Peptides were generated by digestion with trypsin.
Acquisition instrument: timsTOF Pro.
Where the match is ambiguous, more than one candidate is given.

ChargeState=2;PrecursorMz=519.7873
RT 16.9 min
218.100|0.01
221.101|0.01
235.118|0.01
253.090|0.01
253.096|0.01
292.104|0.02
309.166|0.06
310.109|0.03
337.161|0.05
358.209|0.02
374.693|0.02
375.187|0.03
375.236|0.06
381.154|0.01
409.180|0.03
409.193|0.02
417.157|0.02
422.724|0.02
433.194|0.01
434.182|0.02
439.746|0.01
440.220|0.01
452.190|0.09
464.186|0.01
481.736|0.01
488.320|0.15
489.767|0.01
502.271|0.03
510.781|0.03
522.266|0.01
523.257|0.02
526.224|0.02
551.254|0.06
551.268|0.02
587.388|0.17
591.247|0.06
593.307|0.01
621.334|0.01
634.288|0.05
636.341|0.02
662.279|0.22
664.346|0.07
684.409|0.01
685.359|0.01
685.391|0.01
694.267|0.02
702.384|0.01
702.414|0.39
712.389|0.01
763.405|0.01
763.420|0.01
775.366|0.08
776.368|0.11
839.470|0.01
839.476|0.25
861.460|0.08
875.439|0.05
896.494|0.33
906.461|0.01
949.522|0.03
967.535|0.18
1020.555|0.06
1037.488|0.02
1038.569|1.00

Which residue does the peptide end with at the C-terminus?
R = arginine.

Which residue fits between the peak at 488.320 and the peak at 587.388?
That is a gap of 99.068, so it matches valine (V) (residue mass 99.068).

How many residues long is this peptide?
The peptide is 10 residues long.

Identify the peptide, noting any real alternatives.
1) AAGHDVIVTR (prob. 0.99)

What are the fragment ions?
309.166 a4
337.161 b4
358.209 y3-17
375.236 y3
381.154 internal AGHD
434.182 b5-18
439.746 y8-18^2
452.190 b5
488.320 y4
510.781 precursor-18^2
551.254 b6
587.388 y5
664.346 b7
684.409 y6-18
685.391 y6-17
702.414 y6
763.405 b8
839.476 y7
896.494 y8
949.522 y9-18
967.535 y9
1038.569 precursor